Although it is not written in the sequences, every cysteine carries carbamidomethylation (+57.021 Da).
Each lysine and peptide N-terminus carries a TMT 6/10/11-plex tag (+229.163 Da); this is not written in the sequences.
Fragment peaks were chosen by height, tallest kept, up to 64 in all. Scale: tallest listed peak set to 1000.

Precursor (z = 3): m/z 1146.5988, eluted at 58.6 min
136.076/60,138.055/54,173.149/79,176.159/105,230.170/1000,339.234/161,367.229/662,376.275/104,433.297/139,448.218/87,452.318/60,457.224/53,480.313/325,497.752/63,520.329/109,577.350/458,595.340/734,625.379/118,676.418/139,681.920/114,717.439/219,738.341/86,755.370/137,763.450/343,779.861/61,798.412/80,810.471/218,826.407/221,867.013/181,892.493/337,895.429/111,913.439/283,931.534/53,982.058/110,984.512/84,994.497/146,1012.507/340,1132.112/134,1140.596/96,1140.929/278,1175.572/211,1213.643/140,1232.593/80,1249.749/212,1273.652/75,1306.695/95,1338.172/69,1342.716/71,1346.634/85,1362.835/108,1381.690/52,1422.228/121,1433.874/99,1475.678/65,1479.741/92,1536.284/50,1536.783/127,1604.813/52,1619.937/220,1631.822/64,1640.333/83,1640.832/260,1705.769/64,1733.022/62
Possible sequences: {"HIDCASVYGNETEIGEALKESVGSGK": 0.99}
Modifications: only the fixed ones
Cleavages seen: 24 of 25
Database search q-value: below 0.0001
Order taken from the database: G15-E16
Assigned peaks: 230.17 tag ion | 595.34 b3 | 367.23 b1 | 577.35 y4 | 763.45 y6 | 1012.51 b7 | 892.49 y7 | 480.31 b2 | 913.44 b6 | 1140.93 precursor-17^3 | 826.41 b5 | 1619.94 y12 | 717.44 y10^2 | 810.47 y12^2 | 1249.75 y8 | 1175.57 b8 | 867.01 y13^2 | 339.23 a1 | 994.50 b7-18 | 1213.64 y19^2 | 433.30 y2 | 676.42 y5 | 755.37 b4 | 1132.11 y18^2 | 1536.78 y25^2 13C | 1422.23 y23^2 | 625.38 y8^2 | 681.92 y9^2 | 895.43 b6-18 | 982.06 y15^2 | 520.33 y3 | 1362.84 y9 | 376.28 y1 | 1433.87 y10 | 1140.60 precursor-18^3 | 1306.70 y21^2 | 1479.74 y24^2 | 448.22 b6-18^2 | 738.34 b11^2 | 1346.63 b10 | 984.51 a7 | 1232.59 b9 | 798.41 a5 | 1273.65 b19^2 | 1338.17 b20^2 | 1475.68 b11 | 1705.77 b13 | 497.75 b7-18^2 | 1733.02 y13 | 779.86 b12-18^2 | 136.08 imm Y | 452.32 a2 | 931.53 y14^2 | 457.22 b6^2 | 1381.69 b21^2 | 1536.28 y25^2

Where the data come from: Material from Mus musculus was analysed. The sample: strain: C57BL/6N; sex: male and female mixed in TMT set. Proteolysis was carried out with trypsin. Fragmentation was carried out by HCD, with Orbitrap Exploris 240 as the instrument.